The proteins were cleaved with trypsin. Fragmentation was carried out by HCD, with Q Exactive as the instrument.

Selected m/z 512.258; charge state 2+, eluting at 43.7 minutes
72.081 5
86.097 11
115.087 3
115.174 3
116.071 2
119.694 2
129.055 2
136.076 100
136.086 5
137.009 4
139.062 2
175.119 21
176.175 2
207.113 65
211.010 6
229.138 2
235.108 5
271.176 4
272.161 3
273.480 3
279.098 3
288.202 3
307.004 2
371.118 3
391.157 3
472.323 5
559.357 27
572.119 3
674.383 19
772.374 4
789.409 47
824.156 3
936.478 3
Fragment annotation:
86.097  immonium L/I
136.076  immonium Y
175.119  y1
207.113  a2
235.108  b2
271.176  y2-NH3
272.161  int(SAL)
279.098  int(YD)
288.202  y2
472.323  y4
559.357  y5
674.383  y6
789.409  y7
Plausible peptides: {"AYDDSALLR": "99%"}
Modifications: none
Calculated monoisotopic mass: 1022.5033 Da
Explained intensity: 83%
Bond coverage: 6 of 8
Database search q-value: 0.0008
Residues whose order the peaks leave open: A1-Y2, A6-L7